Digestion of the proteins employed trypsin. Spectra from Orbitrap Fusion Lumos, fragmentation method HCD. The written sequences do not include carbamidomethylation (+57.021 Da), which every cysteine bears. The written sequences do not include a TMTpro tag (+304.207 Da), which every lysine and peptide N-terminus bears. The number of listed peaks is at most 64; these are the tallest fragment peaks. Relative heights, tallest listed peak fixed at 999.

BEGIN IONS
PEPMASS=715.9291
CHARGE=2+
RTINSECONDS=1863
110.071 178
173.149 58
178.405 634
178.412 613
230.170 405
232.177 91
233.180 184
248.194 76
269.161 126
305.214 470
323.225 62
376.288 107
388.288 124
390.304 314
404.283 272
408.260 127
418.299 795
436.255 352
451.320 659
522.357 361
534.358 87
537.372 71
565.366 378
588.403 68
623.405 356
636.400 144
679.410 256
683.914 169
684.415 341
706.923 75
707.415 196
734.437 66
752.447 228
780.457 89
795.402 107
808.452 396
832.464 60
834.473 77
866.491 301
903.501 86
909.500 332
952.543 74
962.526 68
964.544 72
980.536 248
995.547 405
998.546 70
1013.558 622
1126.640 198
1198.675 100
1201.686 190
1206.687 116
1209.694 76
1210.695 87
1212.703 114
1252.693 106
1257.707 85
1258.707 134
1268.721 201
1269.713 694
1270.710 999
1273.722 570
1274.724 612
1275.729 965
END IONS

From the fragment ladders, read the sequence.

The neutral mass calculated from the precursor m/z 715.9291 and charge 2+ is 1429.844 Da.

y-ion ladder, read starting at the C-terminus, from H2O plus a proton (19.018):
y1 451.320: +432.302 = K(+304.21)
y2 522.357: +71.037 = A
y3 623.405: +101.048 = T
y4 752.447: +129.042 = E
y5 866.491: +114.044 = N
y6 1013.558: +147.067 = F
Remainder from the last y ion to MH+: 417.29 = L/I with the terminal +304.21

b fragments, read from the N-terminus, starting with one proton (1.007):
b1 418.299: +417.292 = L/I with the terminal +304.21
b2 565.366: +147.067 = F
b3 679.410: +114.044 = N
b4 808.452: +129.042 = E
b5 909.500: +101.048 = T
b6 980.536: +71.036 = A
MH+ - H2O - last b ion: 432.30 = K(+304.21)

With a calculated mass of 1429.843 Da, LFNETAK is the matched peptide. Telling L from I takes more than these masses.

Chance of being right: 99%
Peak assignments: 305.214: tag ion; 390.304: a1; 418.299: b1; 451.320: y1; 522.357: y2; 537.372: a2; 565.366: b2; 623.405: y3; 679.410: b3; 706.923: precursor-H2O++; 707.415: precursor-NH3++; 734.437: y4-H2O; 752.447: y4; 780.457: a4; 808.452: b4; 866.491: y5; 909.500: b5; 952.543: a6; 962.526: b6-H2O; 980.536: b6; 995.547: y6-H2O; 1013.558: y6